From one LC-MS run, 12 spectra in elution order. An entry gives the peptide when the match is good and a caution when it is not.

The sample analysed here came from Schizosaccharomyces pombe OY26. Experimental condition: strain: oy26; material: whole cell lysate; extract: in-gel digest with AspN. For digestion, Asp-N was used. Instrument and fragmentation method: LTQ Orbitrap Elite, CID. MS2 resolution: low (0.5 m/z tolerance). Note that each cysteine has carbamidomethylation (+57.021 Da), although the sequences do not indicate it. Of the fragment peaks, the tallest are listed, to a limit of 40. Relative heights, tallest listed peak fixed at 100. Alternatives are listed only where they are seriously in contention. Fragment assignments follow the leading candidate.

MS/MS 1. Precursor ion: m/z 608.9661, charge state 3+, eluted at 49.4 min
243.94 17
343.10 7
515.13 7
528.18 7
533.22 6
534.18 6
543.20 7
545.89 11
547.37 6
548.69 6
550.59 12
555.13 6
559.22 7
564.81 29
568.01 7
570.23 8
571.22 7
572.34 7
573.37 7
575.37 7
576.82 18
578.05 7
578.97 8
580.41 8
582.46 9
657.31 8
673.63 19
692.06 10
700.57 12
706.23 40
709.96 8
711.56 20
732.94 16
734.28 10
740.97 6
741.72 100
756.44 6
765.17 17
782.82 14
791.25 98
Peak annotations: y5 = 734.28, y8^2+ +THQ = 550.59, y11^2+ +GRP = 706.23, y12^2+ +A = 741.72, y13^2+ +V = 791.25, b2 +DQ = 243.94, b3 +V = 343.10, b10^2+ = 545.89, b13^2+ +YFK = 765.17, b12-H2O^2+ = 692.06
Peptide candidates: {"DQVAGRPTHQYFKNY at M+1": "high, 99%"}
Bonds covered: 6 of 14

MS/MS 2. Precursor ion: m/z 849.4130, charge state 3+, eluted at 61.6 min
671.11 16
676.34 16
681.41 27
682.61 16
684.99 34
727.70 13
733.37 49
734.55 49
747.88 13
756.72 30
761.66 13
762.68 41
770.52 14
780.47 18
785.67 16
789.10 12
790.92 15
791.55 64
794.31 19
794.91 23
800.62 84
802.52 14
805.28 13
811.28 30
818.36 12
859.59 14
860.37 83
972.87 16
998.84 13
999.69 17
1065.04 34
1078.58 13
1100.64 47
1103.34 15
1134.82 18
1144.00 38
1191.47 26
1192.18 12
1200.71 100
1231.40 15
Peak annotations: y10 = 1078.58, b6 = 860.37, b9 +GGE = 1103.34, b10 +Q = 1231.40, b11^2+ +H = 684.99, b13^2+ +VN = 791.55, b16^2+ +HPK = 972.87, b20^2+ = 1144.00, b21^3+ +L = 800.62
Peptide candidates: {"DFYYRDGGEQHVNHPKAIASLQ at M+1": "medium, 80%", "DFYYRDGGEQHVN(deam)HPKAIASLQ": "very low, 10%"}
A deamidated peptide is hard to tell from a heavier isotope of the unmodified one.

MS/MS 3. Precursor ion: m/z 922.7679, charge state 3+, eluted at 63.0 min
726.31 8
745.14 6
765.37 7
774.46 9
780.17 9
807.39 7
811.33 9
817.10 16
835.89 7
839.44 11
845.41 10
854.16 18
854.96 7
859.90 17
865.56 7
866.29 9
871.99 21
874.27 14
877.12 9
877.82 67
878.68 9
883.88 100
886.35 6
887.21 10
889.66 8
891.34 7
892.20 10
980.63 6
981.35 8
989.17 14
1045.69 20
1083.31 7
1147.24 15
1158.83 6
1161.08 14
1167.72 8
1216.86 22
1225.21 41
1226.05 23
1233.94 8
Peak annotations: y19^2+ = 1083.31, y20^2+ +K = 1147.24, b18^2+ = 1045.69, b20^2+ +CA = 1161.08, b20^3+ = 774.46, b21^2+ +Q = 1225.21, b22^3+ +K = 859.90, b23^3+ +A = 883.88, y14-H2O^2+ or b21^3+ = 817.10
Peptide candidates: {"DQNDKPRGFGFVNYANHECAQKAV at M+1": "fairly high, 90%"}
Bonds covered: 7 of 23

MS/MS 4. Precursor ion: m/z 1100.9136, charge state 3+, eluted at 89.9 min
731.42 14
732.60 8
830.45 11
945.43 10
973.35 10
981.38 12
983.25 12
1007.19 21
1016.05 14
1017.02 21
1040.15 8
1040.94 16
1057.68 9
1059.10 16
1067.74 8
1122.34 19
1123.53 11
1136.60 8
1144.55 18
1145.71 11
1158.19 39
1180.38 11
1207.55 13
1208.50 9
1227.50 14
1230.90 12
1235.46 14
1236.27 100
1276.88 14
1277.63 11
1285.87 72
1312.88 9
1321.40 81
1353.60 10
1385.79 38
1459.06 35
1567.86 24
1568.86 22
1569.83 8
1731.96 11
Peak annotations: y14 = 1731.96, y17^2+ +TAK = 1017.02, y20^2+ +APD = 1158.19, y21^2+ +V = 1207.55, y22^2+ +G = 1236.27, y23^2+ +V = 1285.87, y24^2+ +A = 1321.40, y26^2+ +FK = 1459.06, b7 = 731.42, b8 +V = 830.45, b11 +GVA = 1057.68, b19^2+ = 973.35, b27^3+ = 983.25, b28^3+ +A = 1007.19, b29^3+ +T = 1040.94, y23-H2O^2+ = 1276.88, b12-H2O = 1136.60, b25^2+ or b14-NH3 = 1353.60, b7 isotope = 732.60
Peptide candidates: {"DAVVFKAVGVAPDTAKYPN(deam)GARWYKQIATY": "fairly high, 85%"}
Bonds covered: 13 of 29

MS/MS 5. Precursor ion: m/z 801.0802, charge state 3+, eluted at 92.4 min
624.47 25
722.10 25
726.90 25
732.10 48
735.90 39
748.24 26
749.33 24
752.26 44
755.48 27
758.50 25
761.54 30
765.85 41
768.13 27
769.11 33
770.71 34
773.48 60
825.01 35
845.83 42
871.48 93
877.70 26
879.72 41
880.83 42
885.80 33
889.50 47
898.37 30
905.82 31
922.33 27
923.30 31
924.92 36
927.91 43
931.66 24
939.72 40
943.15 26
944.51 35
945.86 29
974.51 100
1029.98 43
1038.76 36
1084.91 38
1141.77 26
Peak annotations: y14^2+ = 732.10, y15^2+ +W = 825.01, y17^2+ +IQ(deam) = 945.86, y18^2+ +G = 974.51, y19^2+ +Q = 1038.76, b20^2+ = 1084.91, b21^2+ +L = 1141.77, b8-NH3 = 922.33, b6 or b11-H2O^2+ = 624.47
Peptide candidates: {"DPLQGIQ(deam)WKTPQGGDGPKYTLT": "low, 40%", "DPLQGIQWKTPQGGDGPKYTLT at M+1": "very low, 20%", "DPLQGIQWKTPQ(deam)GGDGPKYTLT": "very low, 10%"}
A deamidated peptide is hard to tell from a heavier isotope of the unmodified one.

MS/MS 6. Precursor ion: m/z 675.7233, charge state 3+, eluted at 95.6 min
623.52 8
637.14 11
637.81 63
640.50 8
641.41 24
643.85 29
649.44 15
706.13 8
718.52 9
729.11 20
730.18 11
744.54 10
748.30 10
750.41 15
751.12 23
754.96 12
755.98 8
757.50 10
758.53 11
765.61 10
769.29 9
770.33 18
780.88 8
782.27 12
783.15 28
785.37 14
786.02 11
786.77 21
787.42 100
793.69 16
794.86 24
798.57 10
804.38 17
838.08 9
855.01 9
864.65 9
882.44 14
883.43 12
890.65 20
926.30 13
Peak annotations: y7 = 787.42, y13^2+ = 729.11, y14^2+ +I = 785.37, y17^3+ +IAR = 637.81, b8 = 882.44, b14^2+ = 798.57
Peptide candidates: {"DIARILTVINESNRLAAR": "high, 99%"}
Bonds covered: 6 of 17
Peptide ends: one end was not made by the enzyme

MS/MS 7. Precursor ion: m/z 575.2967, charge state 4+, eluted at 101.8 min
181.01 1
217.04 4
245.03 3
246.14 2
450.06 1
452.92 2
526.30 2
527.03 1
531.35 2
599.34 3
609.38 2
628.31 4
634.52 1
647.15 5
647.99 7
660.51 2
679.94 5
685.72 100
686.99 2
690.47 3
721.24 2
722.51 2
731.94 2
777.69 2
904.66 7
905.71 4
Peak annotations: y5 = 531.35, y8^2+ +PFE = 452.92, y9^2+ +F = 526.30, y12^2+ +FNK = 721.24, y16^3+ = 628.31, y18^3+ +N(deam)G = 685.72, b2 +DE = 245.03, a2 = 217.04
Peptide candidates: {"DEN(deam)GSIKLFNKFPFEGVEVK": "medium, 75%", "DENGSIKLFN(deam)KFPFEGVEVK": "very low, 20%"}
These differ only in where the modification sits.

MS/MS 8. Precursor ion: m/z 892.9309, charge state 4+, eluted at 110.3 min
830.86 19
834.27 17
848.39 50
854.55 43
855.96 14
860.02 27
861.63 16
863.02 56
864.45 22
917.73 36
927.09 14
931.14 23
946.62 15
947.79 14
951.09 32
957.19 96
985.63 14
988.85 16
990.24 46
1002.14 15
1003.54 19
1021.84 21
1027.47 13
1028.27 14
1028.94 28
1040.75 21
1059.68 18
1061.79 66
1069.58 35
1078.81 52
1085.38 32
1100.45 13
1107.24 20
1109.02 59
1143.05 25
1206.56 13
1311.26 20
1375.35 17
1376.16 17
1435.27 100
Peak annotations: y8 = 946.62, y9 +L = 1059.68, y10 +F = 1206.56, y14^2+ = 854.55, y16^2+ +FD = 985.63, y17^2+ +W = 1078.81, y24^3+ = 957.19, y25^3+ +V = 990.24, y26^3+ +D = 1028.27, b23^2+ = 1311.26, b26^3+ +RPE = 1002.14
Peptide candidates: {"DKAAVDVPAGEMVKWFDSNYHFLRPEVSEET at M+2": "fairly high, 90%"}
Bonds covered: 10 of 30

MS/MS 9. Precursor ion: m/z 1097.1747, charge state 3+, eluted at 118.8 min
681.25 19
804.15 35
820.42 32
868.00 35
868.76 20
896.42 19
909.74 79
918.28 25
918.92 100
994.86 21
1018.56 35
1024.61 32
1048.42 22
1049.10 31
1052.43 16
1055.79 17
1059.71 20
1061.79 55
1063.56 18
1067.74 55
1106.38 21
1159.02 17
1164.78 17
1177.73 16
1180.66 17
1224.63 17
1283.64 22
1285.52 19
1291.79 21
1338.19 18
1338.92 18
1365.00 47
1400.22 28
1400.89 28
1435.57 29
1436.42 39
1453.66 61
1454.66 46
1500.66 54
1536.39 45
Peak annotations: y13 = 1453.66, b7 = 820.42, b14^2+ = 804.15, b16^2+ +QT = 918.92, b18^2+ +PY = 1049.10, b19^2+ +D = 1106.38, b22^2+ +PEQ = 1283.64, b23^2+ +Y = 1365.00, b24^2+ +A = 1400.89, b25^2+ +A = 1436.42, b26^2+ +E = 1500.66, b27^2+ +A = 1536.39, b27^3+ = 1024.61, b28^3+ +E = 1067.74, y13-H2O = 1435.57, y13 isotope = 1454.66
Peptide candidates: {"DVFHAHIPN(deam)FLSVEQTPYDPEQYAAEAEA": "medium, 65%", "DVFHAHIPNFLSVEQ(deam)TPYDPEQYAAEAEA": "very low, 10%", "DVFHAHIPNFLSVEQTPYDPEQ(deam)YAAEAEA": "very low, 10%"}

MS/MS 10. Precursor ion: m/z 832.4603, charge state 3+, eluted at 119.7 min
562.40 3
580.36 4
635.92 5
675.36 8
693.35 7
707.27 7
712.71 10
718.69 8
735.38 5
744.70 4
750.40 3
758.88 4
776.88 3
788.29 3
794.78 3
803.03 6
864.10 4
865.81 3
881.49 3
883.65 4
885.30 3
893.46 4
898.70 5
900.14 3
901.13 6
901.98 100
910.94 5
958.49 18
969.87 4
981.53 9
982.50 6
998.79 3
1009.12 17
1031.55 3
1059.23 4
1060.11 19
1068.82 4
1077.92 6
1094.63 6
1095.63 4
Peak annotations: y6 = 735.38, y8 +FV = 981.53, y9 +I = 1094.63, y16^2+ = 901.98, y17^2+ +L = 958.49, y19^3+ +HT = 718.69, b5 = 580.36, b6 +L = 693.35, b6-H2O = 675.36, y8 isotope = 982.50, y9 isotope = 1095.63
Peptide candidates: {"DILHTLPPEGLTLIFVETKRMA at M+1": "fairly high, 90%"}
Bonds covered: 6 of 21

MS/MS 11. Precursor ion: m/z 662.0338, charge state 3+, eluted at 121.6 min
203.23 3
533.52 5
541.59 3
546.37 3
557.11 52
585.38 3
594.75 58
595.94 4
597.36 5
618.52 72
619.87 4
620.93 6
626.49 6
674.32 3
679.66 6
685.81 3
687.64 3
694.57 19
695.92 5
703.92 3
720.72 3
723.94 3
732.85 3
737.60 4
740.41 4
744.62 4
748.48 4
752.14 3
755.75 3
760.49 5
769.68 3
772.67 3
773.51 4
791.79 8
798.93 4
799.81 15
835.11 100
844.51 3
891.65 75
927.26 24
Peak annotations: y2 +AL = 203.23, y6 = 597.36, y7 +F = 744.62, b5 = 585.38, b12^2+ = 620.93, b13^2+ +F = 694.57, b15^2+ +PL = 799.81, b16^2+ +A = 835.11, b16^3+ = 557.11, b17^2+ +I = 891.65, b17^3+ = 594.75, b18^2+ +A = 927.26, b18^3+ = 618.52
Peptide candidates: {"DNARKASATN(deam)PLFPLAIAL": "low, 45%", "DN(deam)ARKASATNPLFPLAIAL": "very low, 30%", "DNAR(cit)KASATNPLFPLAIAL": "very low, 5%"}
These differ only in where the modification sits.

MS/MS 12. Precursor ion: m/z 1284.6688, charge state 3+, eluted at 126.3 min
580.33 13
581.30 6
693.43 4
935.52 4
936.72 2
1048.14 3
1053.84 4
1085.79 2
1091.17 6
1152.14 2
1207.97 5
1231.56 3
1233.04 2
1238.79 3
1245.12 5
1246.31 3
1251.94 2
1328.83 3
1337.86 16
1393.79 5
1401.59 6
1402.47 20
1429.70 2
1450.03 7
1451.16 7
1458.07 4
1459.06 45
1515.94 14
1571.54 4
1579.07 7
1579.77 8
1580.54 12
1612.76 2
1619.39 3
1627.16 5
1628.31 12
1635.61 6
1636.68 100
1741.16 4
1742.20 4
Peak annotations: y5 = 580.33, y8 +NQL = 935.52, y28^2+ = 1635.61, b15 = 1612.76, b24^2+ = 1337.86, b25^2+ +E = 1402.47, b26^2+ +L = 1459.06, b27^2+ +N = 1515.94, b28^2+ +Q = 1579.77, b29^2+ +L = 1636.68, b24-H2O^2+ = 1328.83, y5 isotope = 581.30
Peptide candidates: {"DGQAPLKLPYNATENPYQAAN(deam)RFLELNQLPLSYT at M+1": "low, 50%", "DGQAPLKLPYNATENPYQ(deam)AANRFLELNQLPLSYT at M+1": "very low, 15%", "DGQAPLKLPYN(deam)ATENPYQAANRFLELNQLPLSYT at M+1": "very low, 10%", "DGQAPLKLPYNATEN(deam)PYQAANRFLELNQLPLSYT at M+1": "very low, 10%"}